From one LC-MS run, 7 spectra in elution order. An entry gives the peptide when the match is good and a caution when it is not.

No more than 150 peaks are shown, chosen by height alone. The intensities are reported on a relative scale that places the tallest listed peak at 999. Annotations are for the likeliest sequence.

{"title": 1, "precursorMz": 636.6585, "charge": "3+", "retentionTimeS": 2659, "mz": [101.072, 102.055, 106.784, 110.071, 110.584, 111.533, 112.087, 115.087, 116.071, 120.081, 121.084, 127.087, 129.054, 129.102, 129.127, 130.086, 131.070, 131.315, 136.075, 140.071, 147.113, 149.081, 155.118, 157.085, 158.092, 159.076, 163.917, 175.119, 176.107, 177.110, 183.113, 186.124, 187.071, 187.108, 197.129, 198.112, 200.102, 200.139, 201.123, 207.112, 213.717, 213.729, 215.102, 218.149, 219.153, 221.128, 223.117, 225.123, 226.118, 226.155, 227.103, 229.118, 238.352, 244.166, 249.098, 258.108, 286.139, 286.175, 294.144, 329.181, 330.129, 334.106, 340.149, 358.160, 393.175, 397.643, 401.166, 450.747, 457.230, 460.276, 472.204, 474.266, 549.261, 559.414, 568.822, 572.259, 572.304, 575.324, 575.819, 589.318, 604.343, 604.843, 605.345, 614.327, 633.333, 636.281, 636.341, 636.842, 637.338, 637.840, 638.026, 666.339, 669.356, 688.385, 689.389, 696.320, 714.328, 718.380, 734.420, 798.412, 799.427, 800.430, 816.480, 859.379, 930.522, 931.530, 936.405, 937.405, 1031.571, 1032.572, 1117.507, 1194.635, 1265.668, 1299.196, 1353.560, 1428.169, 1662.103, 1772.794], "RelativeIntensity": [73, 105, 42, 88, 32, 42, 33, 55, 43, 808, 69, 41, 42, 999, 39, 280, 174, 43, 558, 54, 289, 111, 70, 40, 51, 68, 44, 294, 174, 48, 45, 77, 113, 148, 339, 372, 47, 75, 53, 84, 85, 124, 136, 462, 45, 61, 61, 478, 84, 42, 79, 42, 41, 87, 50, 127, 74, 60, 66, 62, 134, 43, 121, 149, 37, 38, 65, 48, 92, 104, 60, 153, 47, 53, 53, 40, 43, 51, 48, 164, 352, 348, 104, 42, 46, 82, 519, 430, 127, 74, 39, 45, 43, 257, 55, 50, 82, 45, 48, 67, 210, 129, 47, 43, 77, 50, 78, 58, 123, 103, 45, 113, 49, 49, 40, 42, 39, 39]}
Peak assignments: y1 = 147.113 | y2 = 218.149 | y4 = 460.276 | y5 = 589.318 | y6 = 688.385 | y7 = 816.480 | y8 = 930.522 | y9 = 1031.571 | y10 = 1194.635 | y11 = 1265.668 | y11++ = 633.333 | b2 = 358.160 | b3 = 457.230 | b3++ = 229.118 | b4 = 572.259 | b6 = 714.328 | y1-H2O = 129.102 | y1-NH3 = 130.086 | y2-H2O = 200.139 | y2-NH3 = 201.123 | y3-H2O = 329.181 | b2-H2O = 340.149 | b6-H2O = 696.320 | b7-H2O = 859.379 | internal DAA = 258.108 | internal VDA = 286.139 | internal DVD = 330.129 | internal DVDA = 401.166 | immonium E = 102.055 | immonium Y = 136.075 | y2 M+1 = 219.153 | y6 M+1 = 689.389 | y8 M+1 = 931.530 | y9 M+1 = 1032.572
Interpretation: K[Glutaryl]DVDAAYTNKVELEAK
Estimated confidence: fairly high, 90%
Chemical formula: C83H134N20O31
Error: +0.7 ppm
Bonds covered: 13 of 15
Protein's organism: Mus musculus

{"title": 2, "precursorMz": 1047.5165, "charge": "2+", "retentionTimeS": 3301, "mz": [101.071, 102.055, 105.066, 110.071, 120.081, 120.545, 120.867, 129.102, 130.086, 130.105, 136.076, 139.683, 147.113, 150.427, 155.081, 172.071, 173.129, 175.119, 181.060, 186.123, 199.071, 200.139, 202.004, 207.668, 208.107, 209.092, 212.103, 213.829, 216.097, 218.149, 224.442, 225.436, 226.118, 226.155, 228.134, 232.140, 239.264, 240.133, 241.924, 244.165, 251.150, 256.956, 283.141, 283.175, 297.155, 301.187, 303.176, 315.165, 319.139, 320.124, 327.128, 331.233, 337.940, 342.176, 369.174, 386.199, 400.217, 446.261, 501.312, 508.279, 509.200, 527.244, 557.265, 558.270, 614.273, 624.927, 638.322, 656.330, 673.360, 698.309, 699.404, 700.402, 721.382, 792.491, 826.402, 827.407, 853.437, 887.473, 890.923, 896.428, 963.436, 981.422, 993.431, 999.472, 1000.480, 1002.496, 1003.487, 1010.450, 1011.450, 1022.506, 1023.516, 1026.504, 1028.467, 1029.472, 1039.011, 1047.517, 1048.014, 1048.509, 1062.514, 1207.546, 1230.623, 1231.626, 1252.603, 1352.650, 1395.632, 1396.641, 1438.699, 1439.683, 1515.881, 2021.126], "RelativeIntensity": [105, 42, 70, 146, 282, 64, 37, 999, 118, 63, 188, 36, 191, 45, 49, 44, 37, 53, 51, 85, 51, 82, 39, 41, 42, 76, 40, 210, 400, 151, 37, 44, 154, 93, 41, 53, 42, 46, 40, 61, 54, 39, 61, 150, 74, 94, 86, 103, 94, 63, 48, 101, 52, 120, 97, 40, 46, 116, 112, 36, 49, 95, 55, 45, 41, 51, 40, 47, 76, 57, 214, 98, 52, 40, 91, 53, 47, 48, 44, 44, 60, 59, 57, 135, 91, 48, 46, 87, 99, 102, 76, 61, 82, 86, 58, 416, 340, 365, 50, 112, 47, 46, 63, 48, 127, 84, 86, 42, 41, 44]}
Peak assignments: y1 = 147.113 | y2 = 218.149 | y3 = 331.233 | y4 = 446.261 | y7 = 699.404 | y9 = 887.473 | y10 = 1002.496 | y12 = 1252.603 | y14 = 1438.699 | b2 = 216.097 | b3 = 315.165 | b6 = 557.265 | b7 = 656.330 | b12 = 1207.546 | b14 = 1395.632 | y1-H2O = 129.102 | y1-NH3 = 130.086 | y2-H2O = 200.139 | b2-NH3 = 199.071 | b3-H2O = 297.155 | b7-H2O = 638.322 | precursor-NH3++ = 1039.011 | precursor++ = 1047.517 | internal QVGG = 342.176 | internal PGVD = 369.174 | immonium Q = 101.071 | y1-H2O M+1 = 130.105 | y7 M+1 = 700.402 | precursor++ M+1 = 1048.014 | precursor++ M+2 = 1048.509 | b14 M+1 = 1396.641
Interpretation: SQVGGQVSVEVDSTPGVDLAK and a sodium ion in place of a proton (+21.982 Da), position not fixed by the fragments
Estimated confidence: fairly high, 90%
Protein's organism: Mus musculus

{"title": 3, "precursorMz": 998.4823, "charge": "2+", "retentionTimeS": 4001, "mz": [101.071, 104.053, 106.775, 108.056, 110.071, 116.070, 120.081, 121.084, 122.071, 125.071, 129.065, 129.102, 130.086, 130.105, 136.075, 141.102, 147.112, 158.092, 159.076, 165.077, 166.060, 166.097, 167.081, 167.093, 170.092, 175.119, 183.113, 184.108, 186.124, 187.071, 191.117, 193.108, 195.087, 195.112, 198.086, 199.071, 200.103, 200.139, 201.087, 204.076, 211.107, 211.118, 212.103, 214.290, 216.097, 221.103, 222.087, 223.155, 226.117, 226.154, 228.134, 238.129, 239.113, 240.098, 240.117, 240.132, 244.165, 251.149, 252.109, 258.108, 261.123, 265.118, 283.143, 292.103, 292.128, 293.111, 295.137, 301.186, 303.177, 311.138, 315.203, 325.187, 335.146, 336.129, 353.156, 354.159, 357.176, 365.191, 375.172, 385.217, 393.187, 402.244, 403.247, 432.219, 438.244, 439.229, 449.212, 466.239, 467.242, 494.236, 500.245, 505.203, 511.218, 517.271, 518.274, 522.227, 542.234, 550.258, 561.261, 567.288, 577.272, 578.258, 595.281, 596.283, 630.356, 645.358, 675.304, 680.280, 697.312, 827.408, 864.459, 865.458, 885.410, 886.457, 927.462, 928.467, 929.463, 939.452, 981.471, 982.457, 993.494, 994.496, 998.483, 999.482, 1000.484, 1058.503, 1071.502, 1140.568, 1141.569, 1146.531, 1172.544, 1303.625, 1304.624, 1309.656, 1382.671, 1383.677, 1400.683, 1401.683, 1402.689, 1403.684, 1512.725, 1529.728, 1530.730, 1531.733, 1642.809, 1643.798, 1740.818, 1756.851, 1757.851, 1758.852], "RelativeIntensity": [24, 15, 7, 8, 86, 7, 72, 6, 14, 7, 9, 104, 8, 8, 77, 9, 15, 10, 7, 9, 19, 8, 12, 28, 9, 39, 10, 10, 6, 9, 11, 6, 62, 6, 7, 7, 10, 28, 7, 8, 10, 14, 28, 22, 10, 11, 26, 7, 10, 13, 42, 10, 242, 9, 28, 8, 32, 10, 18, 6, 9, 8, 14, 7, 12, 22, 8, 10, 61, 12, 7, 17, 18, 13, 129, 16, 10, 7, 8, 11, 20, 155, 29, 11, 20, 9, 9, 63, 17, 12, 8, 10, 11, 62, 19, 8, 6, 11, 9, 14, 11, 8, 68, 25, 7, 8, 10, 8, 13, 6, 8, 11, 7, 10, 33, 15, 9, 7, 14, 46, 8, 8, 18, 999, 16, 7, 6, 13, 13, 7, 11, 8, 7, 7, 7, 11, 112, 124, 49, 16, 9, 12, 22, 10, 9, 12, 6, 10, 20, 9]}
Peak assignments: y1 = 175.119 | y3 = 402.244 | y4 = 517.271 | y5 = 630.356 | y7 = 864.459 | y8 = 993.494 | y9 = 1140.568 | y10 = 1303.625 | y11 = 1400.683 | y12 = 1529.728 | y13 = 1642.809 | y14 = 1756.851 | b2 = 239.113 | b3 = 353.156 | b4 = 466.239 | b5 = 595.281 | y1-NH3 = 158.092 | y3-NH3 = 385.217 | y4-NH3 = 500.245 | y11-H2O = 1382.671 | b2-H2O = 221.103 | b3-H2O = 335.146 | b3-NH3 = 336.129 | b4-NH3 = 449.212 | b5-H2O = 577.272 | b5-NH3 = 578.258 | b6-NH3 = 675.304 | a2 = 211.118 | a4 = 438.244 | a5 = 567.288 | internal NL-CO = 200.139 | internal NL = 228.134 | internal HN = 252.109 | internal PY = 261.123 | internal YF-CO = 283.143 | internal YF = 311.138 | internal NLE = 357.176 | internal HNL = 365.191 | internal HNLE = 494.236 | internal FESF = 511.218 | immonium H = 110.071 | immonium F = 120.081 | immonium Y = 136.075 | immonium F M+1 = 121.084 | b2 M+1 = 240.117 | b3 M+1 = 354.159 | y3 M+1 = 403.247 | b4 M+1 = 467.242 | y4 M+1 = 518.274 | b5 M+1 = 596.283 | y7 M+1 = 865.458 | y8 M+1 = 994.496 | y9 M+1 = 1141.569 | y10 M+1 = 1304.624 | y11-H2O M+1 = 1383.677 | y11 M+1 = 1401.683 | y11 M+2 = 1402.689 | y11 M+3 = 1403.684 | y12 M+1 = 1530.730 | y12 M+2 = 1531.733 | y13 M+1 = 1643.798 | y14 M+1 = 1757.851 | y14 M+2 = 1758.852
Interpretation: THNLEPYFESFIN[Deamidated]NLR isolated at M+1
Estimated confidence: fairly high, 90%
Chemical formula: C91H131N23O28
Bonds covered: 12 of 15
Protein's organism: Homo sapiens

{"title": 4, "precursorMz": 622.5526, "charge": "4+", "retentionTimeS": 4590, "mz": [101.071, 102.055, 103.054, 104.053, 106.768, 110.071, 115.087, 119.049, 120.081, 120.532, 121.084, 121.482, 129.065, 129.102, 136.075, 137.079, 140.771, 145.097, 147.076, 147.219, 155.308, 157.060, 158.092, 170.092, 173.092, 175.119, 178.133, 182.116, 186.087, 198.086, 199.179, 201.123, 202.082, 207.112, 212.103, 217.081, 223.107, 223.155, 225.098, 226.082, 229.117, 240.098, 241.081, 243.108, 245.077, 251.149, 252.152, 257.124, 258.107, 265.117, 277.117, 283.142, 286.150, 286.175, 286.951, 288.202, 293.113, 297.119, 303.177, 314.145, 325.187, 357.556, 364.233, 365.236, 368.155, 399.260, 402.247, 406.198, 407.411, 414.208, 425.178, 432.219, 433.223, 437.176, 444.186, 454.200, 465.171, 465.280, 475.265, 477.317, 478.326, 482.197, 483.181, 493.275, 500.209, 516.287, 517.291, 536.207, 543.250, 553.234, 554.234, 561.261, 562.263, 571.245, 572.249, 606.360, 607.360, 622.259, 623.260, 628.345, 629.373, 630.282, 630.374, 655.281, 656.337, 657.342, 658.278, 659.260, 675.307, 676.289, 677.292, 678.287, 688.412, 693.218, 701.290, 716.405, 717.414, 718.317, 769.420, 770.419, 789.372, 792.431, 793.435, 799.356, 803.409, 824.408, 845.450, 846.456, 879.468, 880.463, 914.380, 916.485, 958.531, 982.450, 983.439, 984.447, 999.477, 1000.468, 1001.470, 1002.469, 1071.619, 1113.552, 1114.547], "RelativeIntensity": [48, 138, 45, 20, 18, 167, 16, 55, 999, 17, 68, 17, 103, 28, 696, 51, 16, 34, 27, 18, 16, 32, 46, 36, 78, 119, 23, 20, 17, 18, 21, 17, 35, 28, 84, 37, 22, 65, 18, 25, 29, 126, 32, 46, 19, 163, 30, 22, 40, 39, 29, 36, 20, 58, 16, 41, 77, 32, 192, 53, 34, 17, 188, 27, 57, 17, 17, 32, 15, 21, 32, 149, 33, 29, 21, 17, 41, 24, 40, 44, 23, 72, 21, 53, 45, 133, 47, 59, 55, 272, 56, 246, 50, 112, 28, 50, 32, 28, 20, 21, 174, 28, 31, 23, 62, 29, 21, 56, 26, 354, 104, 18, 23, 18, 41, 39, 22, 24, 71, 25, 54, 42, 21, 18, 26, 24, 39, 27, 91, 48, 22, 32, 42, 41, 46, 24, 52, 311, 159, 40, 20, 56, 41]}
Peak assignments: y1 = 175.119 | y2 = 303.177 | y3 = 432.219 | y4 = 561.261 | y5 = 676.289 | y6 = 789.372 | y8 = 1000.468 | y9 = 1113.552 | y13++ = 803.409 | b2 = 258.107 | b4 = 500.209 | b5 = 571.245 | b6 = 718.317 | y1-NH3 = 158.092 | y2-NH3 = 286.150 | y3-H2O = 414.208 | y4-H2O = 543.250 | y5-H2O = 658.278 | y5-NH3 = 659.260 | y8-H2O = 982.450 | y8-NH3 = 983.439 | b2-H2O = 240.098 | b2-NH3 = 241.081 | b3-H2O = 368.155 | b4-H2O = 482.197 | b4-NH3 = 483.181 | b5-H2O = 553.234 | b6-NH3 = 701.290 | a1 = 102.055 | internal NA = 186.087 | internal LN[Deamidated]-CO = 201.123 | internal PN = 212.103 | internal N[Deamidated]E-CO = 217.081 | internal LH-CO = 223.155 | internal LN[Deamidated] = 229.117 | internal QN = 243.108 | internal N[Deamidated]E = 245.077 | internal LH = 251.149 | internal QQ = 257.124 | internal YE-CO = 265.117 | internal YE = 293.113 | internal QNA = 314.145 | internal LPN = 325.187 | internal ILH = 364.233 | internal YEI = 406.198 | internal ILHL = 477.317 | internal EILH = 493.275 | immonium Q = 101.071 | immonium H = 110.071 | immonium F = 120.081 | immonium Y = 136.075 | immonium F M+1 = 121.084 | immonium Y M+1 = 137.079 | internal LH M+1 = 252.152 | internal ILH M+1 = 365.236 | y3 M+1 = 433.223 | b5-H2O M+1 = 554.234 | y4 M+1 = 562.263 | b5 M+1 = 572.249 | y5 M+1 = 677.292 | y8-NH3 M+1 = 984.447 | y8 M+1 = 1001.470 | y8 M+2 = 1002.469 | y9 M+1 = 1114.547
Interpretation: EQQNAFYEILHLPNLN[Deamidated]EEQR isolated at M+1
Estimated confidence: fairly high, 90%
Chemical formula: C109H164N30O37
Bonds covered: 13 of 19
Protein's organism: Staphylococcus aureus

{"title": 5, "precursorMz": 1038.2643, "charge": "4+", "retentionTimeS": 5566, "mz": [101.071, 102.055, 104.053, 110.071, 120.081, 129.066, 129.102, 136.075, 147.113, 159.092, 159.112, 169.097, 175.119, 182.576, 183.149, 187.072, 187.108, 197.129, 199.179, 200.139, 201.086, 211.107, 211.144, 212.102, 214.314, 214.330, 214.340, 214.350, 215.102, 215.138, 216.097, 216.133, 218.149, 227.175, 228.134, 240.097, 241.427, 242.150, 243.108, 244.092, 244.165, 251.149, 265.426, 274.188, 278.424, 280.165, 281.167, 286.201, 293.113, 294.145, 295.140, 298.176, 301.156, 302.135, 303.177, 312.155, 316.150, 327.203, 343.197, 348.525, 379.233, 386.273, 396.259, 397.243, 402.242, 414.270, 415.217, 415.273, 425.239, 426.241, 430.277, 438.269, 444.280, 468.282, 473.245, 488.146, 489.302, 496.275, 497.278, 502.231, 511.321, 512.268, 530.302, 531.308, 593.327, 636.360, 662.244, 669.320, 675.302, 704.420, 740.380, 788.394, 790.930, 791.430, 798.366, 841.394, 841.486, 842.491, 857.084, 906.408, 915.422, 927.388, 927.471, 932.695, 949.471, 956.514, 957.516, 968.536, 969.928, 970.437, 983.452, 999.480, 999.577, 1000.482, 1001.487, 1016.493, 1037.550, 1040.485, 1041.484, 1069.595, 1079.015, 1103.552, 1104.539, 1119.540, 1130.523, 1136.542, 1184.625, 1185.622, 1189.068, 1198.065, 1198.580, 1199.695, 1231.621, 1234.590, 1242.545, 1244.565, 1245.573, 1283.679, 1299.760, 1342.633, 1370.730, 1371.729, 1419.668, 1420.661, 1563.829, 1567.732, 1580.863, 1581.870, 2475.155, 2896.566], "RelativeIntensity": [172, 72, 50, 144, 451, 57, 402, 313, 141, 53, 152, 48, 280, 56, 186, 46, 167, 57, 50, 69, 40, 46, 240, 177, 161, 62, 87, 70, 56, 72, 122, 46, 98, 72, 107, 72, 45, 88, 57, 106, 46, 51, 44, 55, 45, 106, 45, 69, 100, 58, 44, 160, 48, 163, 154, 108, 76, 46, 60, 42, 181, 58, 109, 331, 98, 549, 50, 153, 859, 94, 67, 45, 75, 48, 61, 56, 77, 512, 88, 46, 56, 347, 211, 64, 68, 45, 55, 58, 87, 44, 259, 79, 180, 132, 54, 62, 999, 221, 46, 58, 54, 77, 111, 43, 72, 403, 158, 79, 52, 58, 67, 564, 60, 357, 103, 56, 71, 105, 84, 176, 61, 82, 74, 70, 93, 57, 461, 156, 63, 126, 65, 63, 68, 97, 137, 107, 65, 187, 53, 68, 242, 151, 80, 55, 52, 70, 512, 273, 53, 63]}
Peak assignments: y1 = 147.113 | y4 = 489.302 | y9 = 1103.552 | y10 = 1234.590 | y12 = 1419.668 | y16++ = 969.928 | b2 = 216.133 | b4 = 414.270 | b5 = 511.321 | b10 = 968.536 | y1-H2O = 129.102 | y8-NH3 = 999.480 | y20-NH3++ = 1189.068 | y21-H2O = 2475.155 | b3-NH3 = 298.176 | b4-H2O = 396.259 | b4-NH3 = 397.243 | a4 = 386.273 | immonium Q = 101.071 | immonium E = 102.055 | immonium M = 104.053 | immonium H = 110.071 | immonium F = 120.081 | b4 M+1 = 415.273 | y16++ M+1 = 970.437 | y8-NH3 M+1 = 1000.482 | y8-NH3 M+2 = 1001.487 | y12 M+1 = 1420.661
Interpretation: KSVVPPSSSVNEELSDVLQTLQDEFGQMSFDHQQLTK isolated at M+2
Estimated confidence: very low, 20%
Lower-ranked matches: KSVVPPSSSVNEELSDVLQ[Deamidated]TLQDEFGQMSFDHQQLTK isolated at M+1 (very low, 10%); KSVVPPSSSVNEELSDVLQTLQ[Deamidated]DEFGQMSFDHQQLTK isolated at M+1 (very low, 10%); KSVVPPSSSVNEELSDVLQTLQDEFGQ[Deamidated]MSFDHQQLTK isolated at M+1 (very low, 10%)

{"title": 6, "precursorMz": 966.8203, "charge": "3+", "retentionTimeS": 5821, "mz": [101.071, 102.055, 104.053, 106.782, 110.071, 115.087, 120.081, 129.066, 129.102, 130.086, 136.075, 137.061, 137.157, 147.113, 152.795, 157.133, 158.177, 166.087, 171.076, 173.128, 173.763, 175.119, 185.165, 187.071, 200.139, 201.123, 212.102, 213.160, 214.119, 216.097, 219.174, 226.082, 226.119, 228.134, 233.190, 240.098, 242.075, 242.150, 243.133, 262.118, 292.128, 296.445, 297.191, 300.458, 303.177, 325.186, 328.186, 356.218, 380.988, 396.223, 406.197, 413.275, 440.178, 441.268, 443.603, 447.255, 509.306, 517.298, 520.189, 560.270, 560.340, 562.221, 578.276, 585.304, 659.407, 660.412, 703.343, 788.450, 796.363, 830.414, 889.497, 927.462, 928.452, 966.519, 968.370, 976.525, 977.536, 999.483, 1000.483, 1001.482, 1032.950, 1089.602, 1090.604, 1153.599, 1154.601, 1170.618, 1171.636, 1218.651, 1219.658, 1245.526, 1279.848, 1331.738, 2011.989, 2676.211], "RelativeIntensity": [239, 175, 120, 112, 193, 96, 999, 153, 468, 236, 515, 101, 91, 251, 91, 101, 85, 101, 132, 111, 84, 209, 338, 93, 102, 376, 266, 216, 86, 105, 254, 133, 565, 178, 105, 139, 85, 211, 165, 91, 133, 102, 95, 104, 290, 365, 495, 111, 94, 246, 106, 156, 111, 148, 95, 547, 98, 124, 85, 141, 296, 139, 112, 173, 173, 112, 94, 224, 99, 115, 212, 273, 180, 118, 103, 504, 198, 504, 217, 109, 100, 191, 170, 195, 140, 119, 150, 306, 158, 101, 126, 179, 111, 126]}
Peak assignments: y1 = 147.113 | y4 = 447.255 | y5 = 560.340 | y6 = 659.407 | y7 = 788.450 | y8 = 889.497 | y9 = 976.525 | y11 = 1218.651 | y12 = 1331.738 | b2 = 213.160 | b3 = 328.186 | b4 = 441.268 | y1-H2O = 129.102 | y1-NH3 = 130.086 | a2 = 185.165 | a4 = 413.275 | internal IEL = 356.218 | immonium Q = 101.071 | immonium E = 102.055 | immonium F = 120.081 | immonium Y = 136.075 | y6 M+1 = 660.412 | y9 M+1 = 977.536 | y11 M+1 = 1219.658
Interpretation: LVDISYGGEN[Deamidated]GFNQAIELSTEVLSNVK isolated at M+1
Estimated confidence: medium, 65%
Lower-ranked matches: LVDISYGGENGFN[Deamidated]QAIELSTEVLSNVK isolated at M+1 (very low, 15%)

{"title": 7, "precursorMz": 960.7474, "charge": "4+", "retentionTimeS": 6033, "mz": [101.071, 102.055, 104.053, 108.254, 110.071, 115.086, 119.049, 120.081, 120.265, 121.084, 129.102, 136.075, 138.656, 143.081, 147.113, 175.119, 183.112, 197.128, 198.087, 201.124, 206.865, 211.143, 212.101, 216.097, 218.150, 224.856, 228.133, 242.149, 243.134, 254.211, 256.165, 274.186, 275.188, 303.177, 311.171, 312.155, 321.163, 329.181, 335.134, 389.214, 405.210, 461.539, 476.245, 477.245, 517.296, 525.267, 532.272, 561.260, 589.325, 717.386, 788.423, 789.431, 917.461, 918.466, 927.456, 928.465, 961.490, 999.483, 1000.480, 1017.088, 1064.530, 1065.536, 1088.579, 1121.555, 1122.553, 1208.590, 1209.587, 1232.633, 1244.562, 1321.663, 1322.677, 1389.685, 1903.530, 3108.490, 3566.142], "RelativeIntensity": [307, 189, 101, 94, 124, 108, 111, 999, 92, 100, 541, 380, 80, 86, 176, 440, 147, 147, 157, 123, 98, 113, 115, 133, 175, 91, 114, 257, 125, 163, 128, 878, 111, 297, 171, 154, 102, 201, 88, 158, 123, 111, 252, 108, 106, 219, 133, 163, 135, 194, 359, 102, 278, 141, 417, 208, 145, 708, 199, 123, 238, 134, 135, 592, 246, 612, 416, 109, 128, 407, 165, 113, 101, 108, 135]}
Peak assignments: y1 = 175.119 | y2 = 274.186 | y3 = 389.214 | y4 = 476.245 | y5 = 589.325 | y6 = 717.386 | y7 = 788.423 | y8 = 917.461 | y9 = 1064.530 | y10 = 1121.555 | y11 = 1208.590 | y12 = 1321.663 | b2 = 143.081 | b3 = 256.165 | b6-H2O = 525.267 | a2 = 115.086 | internal LS-H2O = 183.112 | internal SQ-H2O = 198.087 | internal LS = 201.124 | internal SQ = 216.097 | internal VQ = 228.133 | internal QL = 242.149 | internal LE = 243.134 | internal QLS-H2O = 311.171 | internal QLS = 329.181 | internal ISGF = 405.210 | immonium Q = 101.071 | immonium E = 102.055 | immonium F = 120.081 | immonium Y = 136.075 | immonium F M+1 = 121.084 | y2 M+1 = 275.188 | y4 M+1 = 477.245 | y7 M+1 = 789.431 | y8 M+1 = 918.466 | y9 M+1 = 1065.536 | y10 M+1 = 1122.553 | y11 M+1 = 1209.587 | y12 M+1 = 1322.677
Interpretation: AALEGTLAETEARYGVQLSQIQSVISGFEAQLSDVR isolated at M+3
Estimated confidence: medium, 80%

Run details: The sample originates from Mus musculus. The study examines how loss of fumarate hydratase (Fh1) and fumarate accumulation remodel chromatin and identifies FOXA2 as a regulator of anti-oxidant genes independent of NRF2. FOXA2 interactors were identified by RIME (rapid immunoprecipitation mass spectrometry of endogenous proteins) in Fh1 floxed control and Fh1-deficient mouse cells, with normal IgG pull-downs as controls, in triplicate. The sample: strain: Fh1fl/fl cell line; material: cells; genotype: wild type (Fh1 floxed); time: 48 hours culture; extract: RIME immunoprecipitation, on-bead tryptic digest. The proteins had been digested by trypsin. MS/MS on Q Exactive HF, fragmentation by HCD.